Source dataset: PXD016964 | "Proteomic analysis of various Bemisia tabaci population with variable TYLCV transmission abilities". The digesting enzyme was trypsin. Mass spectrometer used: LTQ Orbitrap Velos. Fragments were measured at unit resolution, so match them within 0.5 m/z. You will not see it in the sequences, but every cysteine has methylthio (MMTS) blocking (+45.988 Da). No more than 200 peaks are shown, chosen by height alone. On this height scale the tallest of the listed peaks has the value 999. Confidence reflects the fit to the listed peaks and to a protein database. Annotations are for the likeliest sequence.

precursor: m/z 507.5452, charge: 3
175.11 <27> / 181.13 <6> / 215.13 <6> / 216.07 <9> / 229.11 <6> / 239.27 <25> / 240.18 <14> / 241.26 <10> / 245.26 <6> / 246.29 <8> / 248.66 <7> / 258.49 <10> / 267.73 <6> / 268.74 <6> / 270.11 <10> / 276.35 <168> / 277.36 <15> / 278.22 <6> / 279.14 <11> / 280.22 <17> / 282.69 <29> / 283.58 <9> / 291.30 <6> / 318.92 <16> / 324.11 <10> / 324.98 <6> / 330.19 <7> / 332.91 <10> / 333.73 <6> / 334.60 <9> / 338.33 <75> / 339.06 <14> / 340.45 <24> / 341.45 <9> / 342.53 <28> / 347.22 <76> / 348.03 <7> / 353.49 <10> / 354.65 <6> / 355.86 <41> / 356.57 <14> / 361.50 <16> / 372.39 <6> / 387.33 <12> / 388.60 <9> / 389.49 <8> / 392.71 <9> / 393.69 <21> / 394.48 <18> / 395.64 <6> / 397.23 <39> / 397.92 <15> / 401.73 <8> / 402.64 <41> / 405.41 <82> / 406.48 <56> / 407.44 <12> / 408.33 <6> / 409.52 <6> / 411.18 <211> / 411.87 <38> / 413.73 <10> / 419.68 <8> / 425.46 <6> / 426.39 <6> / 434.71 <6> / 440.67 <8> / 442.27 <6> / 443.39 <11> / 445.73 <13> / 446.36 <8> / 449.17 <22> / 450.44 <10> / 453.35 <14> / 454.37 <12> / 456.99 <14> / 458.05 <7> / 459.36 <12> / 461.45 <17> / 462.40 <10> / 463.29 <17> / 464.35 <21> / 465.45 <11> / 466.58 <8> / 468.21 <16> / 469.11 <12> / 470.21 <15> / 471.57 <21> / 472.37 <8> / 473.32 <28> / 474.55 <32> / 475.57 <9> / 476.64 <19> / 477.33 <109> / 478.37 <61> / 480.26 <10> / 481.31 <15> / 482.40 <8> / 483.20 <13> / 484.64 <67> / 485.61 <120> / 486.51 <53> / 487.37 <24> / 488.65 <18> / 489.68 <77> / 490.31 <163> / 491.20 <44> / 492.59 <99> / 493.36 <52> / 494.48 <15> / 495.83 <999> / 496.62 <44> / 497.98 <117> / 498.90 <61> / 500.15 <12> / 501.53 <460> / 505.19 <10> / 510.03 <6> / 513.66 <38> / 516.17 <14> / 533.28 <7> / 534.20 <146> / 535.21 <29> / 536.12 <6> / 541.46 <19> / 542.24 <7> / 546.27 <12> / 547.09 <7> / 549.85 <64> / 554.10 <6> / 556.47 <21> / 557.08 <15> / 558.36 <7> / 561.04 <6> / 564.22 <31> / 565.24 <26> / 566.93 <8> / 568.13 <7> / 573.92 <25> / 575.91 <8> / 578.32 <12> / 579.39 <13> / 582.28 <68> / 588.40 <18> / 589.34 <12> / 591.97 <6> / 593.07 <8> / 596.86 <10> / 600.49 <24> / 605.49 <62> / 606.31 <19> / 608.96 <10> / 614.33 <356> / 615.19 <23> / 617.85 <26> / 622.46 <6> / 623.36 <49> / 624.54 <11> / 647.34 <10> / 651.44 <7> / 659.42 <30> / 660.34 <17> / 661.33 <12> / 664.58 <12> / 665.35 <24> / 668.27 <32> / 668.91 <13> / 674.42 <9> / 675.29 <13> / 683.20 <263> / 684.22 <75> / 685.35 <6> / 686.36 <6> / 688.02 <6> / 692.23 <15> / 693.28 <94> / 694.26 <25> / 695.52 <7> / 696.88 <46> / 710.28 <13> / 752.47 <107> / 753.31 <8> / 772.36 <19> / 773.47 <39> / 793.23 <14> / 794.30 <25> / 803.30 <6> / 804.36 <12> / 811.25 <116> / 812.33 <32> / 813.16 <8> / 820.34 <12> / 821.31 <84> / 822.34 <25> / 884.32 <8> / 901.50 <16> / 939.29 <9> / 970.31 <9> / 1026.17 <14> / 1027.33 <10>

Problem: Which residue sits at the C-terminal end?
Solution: It is arginine (R).

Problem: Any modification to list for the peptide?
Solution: None to report.

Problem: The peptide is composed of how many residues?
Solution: A total of 13 residues.

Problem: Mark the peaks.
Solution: {"175.11": "y1 +R", "534.20": "y4 +EET", "683.20": "y5 +C", "811.25": "y6 +Q", "513.66": "y8++ +SQ", "617.85": "y10++ +AH", "668.27": "y11++ +T", "696.88": "y12++ +G", "623.36": "b11++", "564.22": "b6-H2O", "693.28": "b7-NH3", "821.31": "b8-NH3", "614.33": "b11-H2O++", "411.18": "b8-NH3++ or b8-H2O++", "485.61": "b9-H2O++ or b9-NH3++", "501.53": "precursor-H2O+++", "535.21": "y4 iso1", "684.22": "y5 iso1", "694.26": "b7-NH3 iso1", "812.33": "y6 iso1", "822.34": "b8-NH3 iso1"}

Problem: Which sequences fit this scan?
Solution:
- QGTAHSQQCEETR: 0.99

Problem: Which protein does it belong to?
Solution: calcium/calmodulin-dependent protein kinase (BEMITA_LOCUS5944, A0A9P0F0M2), residues 736 to 748.

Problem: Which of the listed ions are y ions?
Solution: y1, y4, y5, y6, y8, y10, y11 and y12.

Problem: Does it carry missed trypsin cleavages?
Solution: None.

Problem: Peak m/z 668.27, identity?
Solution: The peak at m/z 668.27 comes from y11++, that is, the last 11 residues (TAHSQQCEETR), charge 2+.